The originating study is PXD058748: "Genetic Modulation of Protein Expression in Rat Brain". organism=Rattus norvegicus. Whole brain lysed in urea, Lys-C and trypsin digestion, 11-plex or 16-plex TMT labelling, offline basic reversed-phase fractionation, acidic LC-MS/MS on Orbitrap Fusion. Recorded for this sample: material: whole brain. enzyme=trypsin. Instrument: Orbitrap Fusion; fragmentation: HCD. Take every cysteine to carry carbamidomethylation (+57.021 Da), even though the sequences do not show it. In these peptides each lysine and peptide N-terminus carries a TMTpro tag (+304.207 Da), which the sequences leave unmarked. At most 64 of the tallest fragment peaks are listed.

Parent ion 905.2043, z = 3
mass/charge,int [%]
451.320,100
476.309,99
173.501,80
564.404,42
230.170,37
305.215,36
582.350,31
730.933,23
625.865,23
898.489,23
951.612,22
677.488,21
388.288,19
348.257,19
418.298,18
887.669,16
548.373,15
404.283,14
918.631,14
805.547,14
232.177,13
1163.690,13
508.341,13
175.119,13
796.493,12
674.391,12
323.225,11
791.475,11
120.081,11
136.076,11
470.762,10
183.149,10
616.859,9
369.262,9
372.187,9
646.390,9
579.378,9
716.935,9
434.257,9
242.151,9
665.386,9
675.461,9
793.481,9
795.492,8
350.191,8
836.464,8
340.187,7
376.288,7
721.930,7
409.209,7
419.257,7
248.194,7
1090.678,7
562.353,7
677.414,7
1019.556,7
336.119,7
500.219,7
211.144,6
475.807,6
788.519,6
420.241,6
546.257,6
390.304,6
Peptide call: KVDPDSPLYGDLQLLK, 0.99
Formula: C106[13C]21H208N22[15N]6O35; Monoisotopic mass: 2712.5884 Da; Precursor mass error: +1.0 ppm; Intensity explained: 54%; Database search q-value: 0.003; Neutral mass: 2712.591 Da
Fragment assignments:
imm(Y): 136.076
int PL-28: 183.149
int PL: 211.144
int LQ: 242.151
cleaved tag: 305.215
int YGD: 336.119
b1^2: 369.262
y1: 451.320
b3^2: 476.309
int PLYGD: 546.257
y2: 564.404
b5^2: 582.350
b6-18^2: 616.859
b6^2: 625.865
b7-18^2: 665.386
b7^2: 674.391
y3: 677.488
b8-18^2: 721.930
b8^2: 730.933
y4-17: 788.519
y4: 805.547
b11^2: 898.489
y5: 918.631
b3: 951.612
y7: 1090.678
b5: 1163.690